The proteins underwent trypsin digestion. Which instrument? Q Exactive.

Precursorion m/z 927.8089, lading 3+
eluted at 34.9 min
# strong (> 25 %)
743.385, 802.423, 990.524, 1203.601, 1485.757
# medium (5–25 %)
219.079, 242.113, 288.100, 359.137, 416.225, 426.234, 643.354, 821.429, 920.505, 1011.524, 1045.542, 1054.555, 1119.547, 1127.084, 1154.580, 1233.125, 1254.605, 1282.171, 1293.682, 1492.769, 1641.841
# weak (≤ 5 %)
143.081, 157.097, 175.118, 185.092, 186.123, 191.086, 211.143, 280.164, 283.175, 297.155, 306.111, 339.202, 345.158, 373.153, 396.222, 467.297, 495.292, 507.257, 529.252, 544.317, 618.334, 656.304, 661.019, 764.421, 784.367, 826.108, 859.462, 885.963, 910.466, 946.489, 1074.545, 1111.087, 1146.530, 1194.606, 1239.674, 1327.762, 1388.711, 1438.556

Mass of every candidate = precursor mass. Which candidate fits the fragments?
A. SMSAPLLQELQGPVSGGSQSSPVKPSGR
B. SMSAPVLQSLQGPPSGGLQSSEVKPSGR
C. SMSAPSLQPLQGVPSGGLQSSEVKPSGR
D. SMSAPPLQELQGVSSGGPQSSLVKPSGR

C, which is SMSAPSLQPLQGVPSGGLQSSEVKPSGR. The number of matched b and y ions is 6 for A, 12 for B, 17 for C and 6 for D.

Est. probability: 0.99
Fragment ions: 990.524 -> y20++, 1485.757 -> y15, 743.385 -> y15++, 1045.542 -> y21-H2O++, 426.234 -> internal-PSLQ, 416.225 -> y4, 821.429 -> y17++, 1054.555 -> y21++, 242.113 -> internal-PSG, 288.100 -> b3-H2O, 1282.171 -> y26++, 1641.841 -> y17, 359.137 -> b4-H2O, 219.079 -> b2, 495.292 -> internal-PLQGV, 306.111 -> b3, 191.086 -> a2, 946.489 -> y9, 339.202 -> internal-LQP, 544.317 -> y5, 185.092 -> internal-PS, 859.462 -> y8, 784.367 -> b8-H2O, 1074.545 -> y10, 656.304 -> b7-H2O, 1111.087 -> y22++, 157.097 -> internal-GV, 396.222 -> internal-PLQG, 211.143 -> internal-PL, 1388.711 -> y14, 175.118 -> y1, 826.108 -> y25+++